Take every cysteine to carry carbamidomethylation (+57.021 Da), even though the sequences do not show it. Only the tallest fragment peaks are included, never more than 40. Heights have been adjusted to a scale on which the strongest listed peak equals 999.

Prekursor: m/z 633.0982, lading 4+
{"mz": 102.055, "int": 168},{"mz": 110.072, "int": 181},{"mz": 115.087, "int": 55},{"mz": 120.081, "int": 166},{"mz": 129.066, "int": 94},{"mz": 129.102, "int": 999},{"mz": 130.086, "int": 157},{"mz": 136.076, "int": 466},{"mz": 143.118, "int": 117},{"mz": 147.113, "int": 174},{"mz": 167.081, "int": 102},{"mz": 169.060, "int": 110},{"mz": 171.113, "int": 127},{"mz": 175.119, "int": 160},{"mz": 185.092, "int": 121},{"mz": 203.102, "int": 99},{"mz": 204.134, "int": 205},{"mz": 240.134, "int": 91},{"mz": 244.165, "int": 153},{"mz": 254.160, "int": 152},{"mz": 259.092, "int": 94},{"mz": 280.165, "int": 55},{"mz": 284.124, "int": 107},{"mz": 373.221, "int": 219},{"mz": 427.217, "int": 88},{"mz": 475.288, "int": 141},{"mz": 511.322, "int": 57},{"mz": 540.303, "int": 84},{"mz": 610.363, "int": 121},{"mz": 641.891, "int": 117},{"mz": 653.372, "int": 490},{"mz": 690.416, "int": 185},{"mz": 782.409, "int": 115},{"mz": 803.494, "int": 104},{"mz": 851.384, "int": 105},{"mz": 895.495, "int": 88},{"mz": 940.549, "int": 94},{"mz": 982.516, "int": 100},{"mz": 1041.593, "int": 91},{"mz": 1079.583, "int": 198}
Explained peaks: 147.113: y1, 204.134: y2, 475.288: y5, 690.416: y7, 803.494: y8, 940.549: y9, 1041.593: y10, 641.891: y12++, 254.160: b2, 610.363: b5, 129.102: y1-H2O, 130.086: y1-NH3, 102.055: imm E, 110.072: imm H, 136.076: imm Y
Top candidate: RPKVEYSEEELKTHISKGTLGK
Match probability: 90%
Mods: none
Molecular formula: C111H185N31O36
Monoisotopic mass: 2528.3599 Da
Mass error: +1.5 ppm
Protein: X-ray repair cross-complementing protein 6 (XRCC6, P12956)
Protein's organism: Homo sapiens

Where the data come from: Sample species: Homo sapiens. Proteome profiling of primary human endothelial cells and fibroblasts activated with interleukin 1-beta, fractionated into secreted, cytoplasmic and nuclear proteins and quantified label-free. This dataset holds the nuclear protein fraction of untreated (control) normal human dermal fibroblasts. Sample details: material: primary fibroblasts; treatment: untreated control; extract: nuclear protein fraction; method: LC-MS/MS Q Exactive, data-dependent, label-free. Peptides were generated by digestion with trypsin. Fragmentation mode: HCD.